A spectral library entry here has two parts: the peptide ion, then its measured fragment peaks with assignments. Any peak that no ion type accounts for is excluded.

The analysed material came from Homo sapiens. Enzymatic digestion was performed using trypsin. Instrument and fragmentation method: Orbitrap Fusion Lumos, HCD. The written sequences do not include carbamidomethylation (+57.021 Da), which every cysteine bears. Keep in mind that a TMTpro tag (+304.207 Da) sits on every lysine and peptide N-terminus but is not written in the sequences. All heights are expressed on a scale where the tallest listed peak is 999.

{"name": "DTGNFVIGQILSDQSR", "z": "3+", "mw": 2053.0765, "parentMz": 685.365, "mz": [120.080,216.097,692.352,839.420,1003.513,705.351,938.488,1116.597,592.267,390.209,818.435,811.426,305.214,175.119,299.171], "intensity": [999,897,819,698,492,450,414,358,247,219,217,182,165,100,93], "annotation": ["immonium F","internal QS","b4+","b5+","y9+","y6+","b6+","y10+","y5+","y3+","y7+","a5+","whole tag","y1+","internal IGQ"]}
Probability correct: 99%

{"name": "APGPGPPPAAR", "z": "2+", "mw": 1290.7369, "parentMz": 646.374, "mz": [916.496,376.251,684.398,348.256,175.119,608.349,762.423,899.469,305.214,530.325,591.323,819.444,494.270,458.753,745.399,406.208], "intensity": [999,511,202,173,140,122,113,113,107,88,69,55,48,47,45,45], "annotation": ["y10+","b1+","b5+","a1+","y1+","y6+","y8+","y10-NH3+","whole tag","b3+","y6-NH3+","y9+","y5-NH3+","y10++","y8-NH3+","internal PGPGP"]}
Probability correct: 99%